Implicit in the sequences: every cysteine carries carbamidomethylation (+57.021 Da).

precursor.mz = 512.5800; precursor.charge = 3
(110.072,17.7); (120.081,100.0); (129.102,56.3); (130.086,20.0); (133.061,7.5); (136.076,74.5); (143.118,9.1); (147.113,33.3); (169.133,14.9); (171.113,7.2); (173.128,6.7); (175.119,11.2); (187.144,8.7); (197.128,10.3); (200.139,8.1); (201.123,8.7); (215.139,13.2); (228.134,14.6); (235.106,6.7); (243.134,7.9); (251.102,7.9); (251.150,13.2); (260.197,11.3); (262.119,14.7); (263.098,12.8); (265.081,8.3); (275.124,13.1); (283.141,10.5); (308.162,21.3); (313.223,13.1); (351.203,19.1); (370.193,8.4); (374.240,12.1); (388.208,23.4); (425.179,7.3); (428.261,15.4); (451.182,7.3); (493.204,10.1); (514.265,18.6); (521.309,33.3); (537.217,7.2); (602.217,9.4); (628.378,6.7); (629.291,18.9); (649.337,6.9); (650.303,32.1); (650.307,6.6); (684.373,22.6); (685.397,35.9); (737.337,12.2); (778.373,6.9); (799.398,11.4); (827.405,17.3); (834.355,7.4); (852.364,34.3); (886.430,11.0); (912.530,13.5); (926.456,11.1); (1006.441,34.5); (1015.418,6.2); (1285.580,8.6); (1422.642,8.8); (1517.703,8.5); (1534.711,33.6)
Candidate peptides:
#1 LHHFDSDYFNIK: 0.99
Formula: C72H98N18O20; Theoretical neutral mass: 1534.7205 Da; Precursor mass error: -1.5 ppm; Share of listed intensity explained: 56%; Taxon: Arabidopsis thaliana; Measured neutral mass: 1534.718 Da
Labelled peaks:
(110.072,17.7) imm. H; (120.081,100.0) imm. F; (129.102,56.3) y1-H2O; (130.086,20.0) y1-NH3; (133.061,7.5) ?; (136.076,74.5) imm. Y; (143.118,9.1) ?; (147.113,33.3) y1; (169.133,14.9) ?; (171.113,7.2) ?; (173.128,6.7) ?; (175.119,11.2) ?; (187.144,8.7) ?; (197.128,10.3) ?; (200.139,8.1) int NI-CO; (201.123,8.7) ?; (215.139,13.2) ?; (228.134,14.6) int NI; (235.106,6.7) ?; (243.134,7.9) ?; (251.102,7.9) ?; (251.150,13.2) b2; (260.197,11.3) y2; (262.119,14.7) int FN; (263.098,12.8) ?; (265.081,8.3) ?; (275.124,13.1) int HH; (283.141,10.5) ?; (308.162,21.3) ?; (313.223,13.1) ?; (351.203,19.1) ?; (370.193,8.4) ?; (374.240,12.1) y3; (388.208,23.4) b3; (425.179,7.3) int YFN; (428.261,15.4) ?; (451.182,7.3) ?; (493.204,10.1) ?; (514.265,18.6) ?; (521.309,33.3) y4; (537.217,7.2) int HHFD; (602.217,9.4) ?; (628.378,6.7) ?; (629.291,18.9) ?; (649.337,6.9) ?; (650.303,32.1) b5; (650.307,6.6) ?; (684.373,22.6) y5; (685.397,35.9) ?; (737.337,12.2) b6; (778.373,6.9) ?; (799.398,11.4) y6; (827.405,17.3) ?; (834.355,7.4) b7-H2O; (852.364,34.3) b7; (886.430,11.0) y7; (912.530,13.5) ?; (926.456,11.1) ?; (1006.441,34.5) ?; (1015.418,6.2) b8; (1285.580,8.6) y10; (1422.642,8.8) y11; (1517.703,8.5) ?; (1534.711,33.6) ?

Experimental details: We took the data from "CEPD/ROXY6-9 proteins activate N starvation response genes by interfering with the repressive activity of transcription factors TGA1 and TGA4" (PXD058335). The sample was prepared from Arabidopsis thaliana. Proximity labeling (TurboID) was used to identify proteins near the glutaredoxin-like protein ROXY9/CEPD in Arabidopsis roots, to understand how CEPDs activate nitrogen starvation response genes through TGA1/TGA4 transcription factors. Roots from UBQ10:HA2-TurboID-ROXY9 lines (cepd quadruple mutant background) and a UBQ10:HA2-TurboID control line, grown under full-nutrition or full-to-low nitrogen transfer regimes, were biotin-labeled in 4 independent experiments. Experimental condition: strain: Col-0; material: root; treatment: biotin 150 µM, 1 h; extract: streptavidin pull-down of biotinylated proteins. Protein cleavage by trypsin. MS used: Q Exactive HF. Fragment m/z values are singly charged equivalents where a charge could be assigned, and as recorded otherwise.